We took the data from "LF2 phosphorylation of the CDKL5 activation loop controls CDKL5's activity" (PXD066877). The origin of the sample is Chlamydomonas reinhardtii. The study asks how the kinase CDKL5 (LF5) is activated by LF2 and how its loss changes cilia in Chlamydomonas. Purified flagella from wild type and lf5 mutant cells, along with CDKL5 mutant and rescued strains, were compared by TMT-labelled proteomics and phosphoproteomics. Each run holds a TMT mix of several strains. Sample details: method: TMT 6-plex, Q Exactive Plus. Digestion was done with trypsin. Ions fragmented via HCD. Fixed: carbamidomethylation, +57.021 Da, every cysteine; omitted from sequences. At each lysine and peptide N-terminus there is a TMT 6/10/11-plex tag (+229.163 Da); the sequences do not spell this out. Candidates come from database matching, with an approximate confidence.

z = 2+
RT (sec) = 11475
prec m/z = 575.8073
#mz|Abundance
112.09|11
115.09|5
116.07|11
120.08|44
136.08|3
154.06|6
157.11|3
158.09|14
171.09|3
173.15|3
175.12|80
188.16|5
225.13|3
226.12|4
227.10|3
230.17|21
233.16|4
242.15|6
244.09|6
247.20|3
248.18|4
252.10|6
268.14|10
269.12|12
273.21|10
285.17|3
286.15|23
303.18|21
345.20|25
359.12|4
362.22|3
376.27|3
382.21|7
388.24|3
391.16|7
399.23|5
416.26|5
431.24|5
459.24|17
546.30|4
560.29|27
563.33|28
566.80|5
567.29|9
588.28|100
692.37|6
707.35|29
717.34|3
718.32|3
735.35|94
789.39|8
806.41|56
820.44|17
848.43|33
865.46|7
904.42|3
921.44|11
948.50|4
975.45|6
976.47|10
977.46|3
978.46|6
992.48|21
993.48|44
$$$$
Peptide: DNEFLQR (0.99)
Calculated mass: 1149.5981 Da | Bonds covered: 6 of 6 | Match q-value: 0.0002 | Organism: Chlamydomonas reinhardtii
Fragment annotation: 112.09 immonium R-NH3; 120.08 immonium F; 157.11 y(1)-H2O; 158.09 y(1)-NH3; 175.12 y(1); 230.17 tag ion; 242.15 internal-LQ; 244.09 internal-NE; 285.17 y(2)-H2O; 286.15 y(2)-NH3; 303.18 y(2); 345.20 b(1); 391.16 internal-NEF; 399.23 y(3)-NH3; 416.26 y(3); 431.24 a(2); 459.24 b(2); 546.30 y(4)-NH3; 560.29 a(3); 563.33 y(4); 566.80 precursor-H2O²⁺; 567.29 precursor-NH3²⁺; 588.28 b(3); 692.37 y(5); 707.35 a(4); 717.34 b(4)-H2O; 718.32 b(4)-NH3; 735.35 b(4); 789.39 y(6)-NH3; 806.41 y(6); 820.44 a(5); 848.43 b(5)